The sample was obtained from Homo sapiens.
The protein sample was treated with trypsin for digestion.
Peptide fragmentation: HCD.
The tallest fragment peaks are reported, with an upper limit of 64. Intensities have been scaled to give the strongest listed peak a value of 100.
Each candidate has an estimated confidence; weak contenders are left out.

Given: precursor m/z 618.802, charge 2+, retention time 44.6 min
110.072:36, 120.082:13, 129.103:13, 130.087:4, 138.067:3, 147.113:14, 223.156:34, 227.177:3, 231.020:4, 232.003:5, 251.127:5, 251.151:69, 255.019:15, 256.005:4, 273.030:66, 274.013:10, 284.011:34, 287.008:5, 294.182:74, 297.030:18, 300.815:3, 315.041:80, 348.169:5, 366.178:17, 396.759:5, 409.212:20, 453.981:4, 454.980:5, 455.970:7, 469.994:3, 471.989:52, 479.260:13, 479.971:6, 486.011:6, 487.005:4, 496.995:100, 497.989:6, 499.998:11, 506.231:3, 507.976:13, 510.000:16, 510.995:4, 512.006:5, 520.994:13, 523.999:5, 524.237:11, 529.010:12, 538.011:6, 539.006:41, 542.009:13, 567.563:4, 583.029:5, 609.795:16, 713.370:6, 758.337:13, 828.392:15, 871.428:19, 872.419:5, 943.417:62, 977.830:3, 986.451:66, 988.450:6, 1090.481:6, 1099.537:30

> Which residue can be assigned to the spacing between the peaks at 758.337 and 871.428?
The residue mass of leucine or isoleucine (L/I) is 113.084, which matches the gap of 113.091.

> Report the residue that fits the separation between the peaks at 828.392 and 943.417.
Observed difference: 115.025. Matching residue: aspartate (D). Residue mass: 115.027.

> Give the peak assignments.
* 110.07 = Imm-H
* 120.08 = Imm-F
* 129.10 = y1-H2O
* 130.09 = y1-NH3
* 147.11 = y1
* 223.16 = a2
* 251.15 = b2
* 294.18 = y2
* 348.17 = b3-H2O
* 366.18 = b3
* 409.21 = y3
* 479.26 = b4
* 506.23 = y4-H2O
* 524.24 = y4
* 609.80 = p-H2O²⁺
* 713.37 = b6
* 758.34 = y6
* 828.39 = b7
* 871.43 = y7
* 943.42 = b8
* 986.45 = y8
* 1090.48 = b9
* 1099.54 = y9

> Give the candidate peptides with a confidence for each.
HLDLSFN(deam)DFK (confident, 99%)

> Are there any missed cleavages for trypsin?
No site was missed.

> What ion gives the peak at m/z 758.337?
m/z 758.337 is y6: the last 6 residues (SFNDFK), charge 1+.

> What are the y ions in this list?
y1, y2, y3, y4, y6, y7, y8 and y9.